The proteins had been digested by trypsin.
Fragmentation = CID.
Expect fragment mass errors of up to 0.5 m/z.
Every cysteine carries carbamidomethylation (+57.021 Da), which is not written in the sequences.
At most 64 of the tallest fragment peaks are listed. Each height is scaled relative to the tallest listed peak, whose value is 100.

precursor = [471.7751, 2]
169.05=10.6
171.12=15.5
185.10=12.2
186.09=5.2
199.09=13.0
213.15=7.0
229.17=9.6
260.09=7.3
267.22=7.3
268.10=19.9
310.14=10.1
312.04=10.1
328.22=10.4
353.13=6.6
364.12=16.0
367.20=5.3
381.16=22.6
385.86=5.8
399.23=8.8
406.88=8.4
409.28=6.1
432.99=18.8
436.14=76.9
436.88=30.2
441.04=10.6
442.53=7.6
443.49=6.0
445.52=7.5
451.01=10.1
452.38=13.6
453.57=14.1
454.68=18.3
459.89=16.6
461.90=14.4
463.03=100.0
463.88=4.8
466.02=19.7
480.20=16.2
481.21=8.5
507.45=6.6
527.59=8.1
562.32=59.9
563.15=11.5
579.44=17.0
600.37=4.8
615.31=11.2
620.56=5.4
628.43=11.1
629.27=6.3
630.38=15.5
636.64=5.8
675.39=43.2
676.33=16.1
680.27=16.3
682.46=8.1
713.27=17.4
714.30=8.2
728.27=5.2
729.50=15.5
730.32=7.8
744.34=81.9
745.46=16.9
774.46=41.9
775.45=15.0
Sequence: APVIVVGCK
How sure: 0.99
Precursor mass error: -1.2 ppm
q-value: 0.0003
Stretches of unproven order: G7-K9
Fragment assignments: b2 169.05; b3 268.10; a4 353.13; y3 364.12; b4 381.16; y8++ 436.14; parent-H2O++ 463.03; b5 480.20; y5 562.32; y5 13C 563.15; b6 579.44; y6 675.39; y6 13C 676.33; y7 774.46; y7 13C 775.45